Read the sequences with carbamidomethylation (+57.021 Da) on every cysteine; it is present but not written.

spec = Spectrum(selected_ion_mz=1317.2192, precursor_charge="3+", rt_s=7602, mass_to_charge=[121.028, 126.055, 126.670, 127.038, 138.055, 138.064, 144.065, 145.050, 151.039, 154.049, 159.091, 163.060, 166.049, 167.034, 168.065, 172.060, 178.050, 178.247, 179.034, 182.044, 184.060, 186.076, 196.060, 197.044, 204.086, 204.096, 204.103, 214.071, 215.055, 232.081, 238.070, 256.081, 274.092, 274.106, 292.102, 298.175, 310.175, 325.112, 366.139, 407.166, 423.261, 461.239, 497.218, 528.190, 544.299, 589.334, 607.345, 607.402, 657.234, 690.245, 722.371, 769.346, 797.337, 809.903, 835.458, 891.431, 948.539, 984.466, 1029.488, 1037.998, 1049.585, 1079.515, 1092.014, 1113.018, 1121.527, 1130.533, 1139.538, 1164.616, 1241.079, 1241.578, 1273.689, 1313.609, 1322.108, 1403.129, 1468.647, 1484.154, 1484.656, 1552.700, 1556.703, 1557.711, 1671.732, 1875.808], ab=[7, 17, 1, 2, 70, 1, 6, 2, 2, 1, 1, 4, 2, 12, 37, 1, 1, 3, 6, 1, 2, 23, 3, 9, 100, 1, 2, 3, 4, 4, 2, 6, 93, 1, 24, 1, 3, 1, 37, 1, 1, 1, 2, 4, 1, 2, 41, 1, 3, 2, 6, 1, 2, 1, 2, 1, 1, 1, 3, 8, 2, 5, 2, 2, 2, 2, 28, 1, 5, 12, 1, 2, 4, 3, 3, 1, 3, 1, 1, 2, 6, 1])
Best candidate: YFWYHN[Glycan:HexNAc3Hex6NeuAc1]DTLLDPSLYK selected as M+2
Confidence: 90%
Alternatives: -
Modifications: an N-glycan of composition HexNAc3Hex6NeuAc1 on N6
Calculated mass: 3946.6341 Da
Intensity explained: 79%
Protein match: Cartilage intermediate layer protein 1 (CILP, O75339)
Protein's organism: Homo sapiens
Neutral mass: 3948.636 Da (M+2 peak)
Labelled peaks:
mz,ion
310.175,y2
423.261,y3
607.345,y5
722.371,y6
835.458,y7
948.539,y8
1049.585,y9
1164.616,y10
497.218,b3
797.337,b5
1468.647,b11
589.334,y5-H2O
769.346,a5
138.055,HexNAc fragment
144.065,HexNAc fragment
168.065,HexNAc-2H2O
186.076,HexNAc-H2O
204.086,HexNAc
274.092,NeuAc-H2O
292.102,NeuAc
366.139,HexHexNAc
528.190,Hex2HexNAc
657.234,HexHexNAcNeuAc
1037.998,Y0 2+
1139.538,Y1 2+
1241.079,Y2 2+
1322.108,Y3 2+
1403.129,Y4 2+
1484.154,Y5 2+
298.175,internal PSL
461.239,internal PSLY
159.091,W immonium
1241.578,Y2 2+ iso1
1484.656,Y5 2+ iso1

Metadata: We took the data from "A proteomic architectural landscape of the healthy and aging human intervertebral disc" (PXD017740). Sample source (organism): Homo sapiens. Spatial proteomics of human lumbar intervertebral discs from a young and an aged cadaver, sampling 11 locations (outer and inner annulus fibrosus, nucleus pulposus and transition zone) across three disc levels to build a reference proteome and describe age-related changes. Enzyme used for proteolysis: trypsin. Measured on Orbitrap Fusion Lumos (HCD).